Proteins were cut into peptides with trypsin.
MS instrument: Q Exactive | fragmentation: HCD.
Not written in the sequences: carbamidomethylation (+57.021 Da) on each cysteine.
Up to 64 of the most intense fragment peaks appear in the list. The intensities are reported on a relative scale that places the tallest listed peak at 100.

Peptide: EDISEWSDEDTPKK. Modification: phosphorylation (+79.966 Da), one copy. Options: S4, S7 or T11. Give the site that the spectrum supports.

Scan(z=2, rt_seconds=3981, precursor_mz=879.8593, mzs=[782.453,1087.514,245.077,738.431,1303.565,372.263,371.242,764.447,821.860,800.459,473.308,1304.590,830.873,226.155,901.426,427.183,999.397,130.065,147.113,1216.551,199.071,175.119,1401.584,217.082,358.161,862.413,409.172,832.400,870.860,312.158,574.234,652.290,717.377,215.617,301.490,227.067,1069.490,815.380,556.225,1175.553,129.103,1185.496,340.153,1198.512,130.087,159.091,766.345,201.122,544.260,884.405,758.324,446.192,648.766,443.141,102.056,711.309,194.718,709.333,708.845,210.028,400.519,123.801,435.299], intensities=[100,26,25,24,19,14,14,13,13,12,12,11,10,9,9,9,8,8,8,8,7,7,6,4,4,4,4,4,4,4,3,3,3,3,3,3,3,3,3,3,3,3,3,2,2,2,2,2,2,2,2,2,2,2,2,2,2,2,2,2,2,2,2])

The site is S7, that is, EDISEWS(ph)DEDTPKK. b5 at 574.234, y8 at 999.397 and y9 at 1185.496 can be explained by S7 but not by S4. The fragment evidence, y4 at 473.308, y6 at 717.377 and y7 at 832.400, agrees with S7 but not with T11.

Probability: 99%
Fragment annotation:
m/z 102.06: a1
m/z 129.10: y1-H2O
m/z 130.09: y1-NH3
m/z 147.11: y1
m/z 159.09: W immonium
m/z 201.12: IS internal
m/z 217.08: a2
m/z 226.16: PK internal
m/z 227.07: b2-H2O
m/z 245.08: b2
m/z 340.15: b3-H2O
m/z 358.16: b3
m/z 372.26: y3
m/z 427.18: b4-H2O
m/z 473.31: y4
m/z 544.26: y9-H3PO4++
m/z 556.23: b5-H2O
m/z 574.23: b5
m/z 648.77: y10-H2O++
m/z 652.29: y11-H3PO4++
m/z 708.85: y12-H3PO4++
m/z 717.38: y6
m/z 766.35: y13-H3PO4++
m/z 815.38: y7-NH3
m/z 830.87: precursor-H3PO4++
m/z 832.40: y7
m/z 870.86: precursor-H2O++
m/z 901.43: y8-H3PO4
m/z 999.40: y8
m/z 1087.51: y9-H3PO4
m/z 1185.50: y9
m/z 1216.55: y10-H3PO4
m/z 1303.57: y11-H3PO4
m/z 1401.58: y11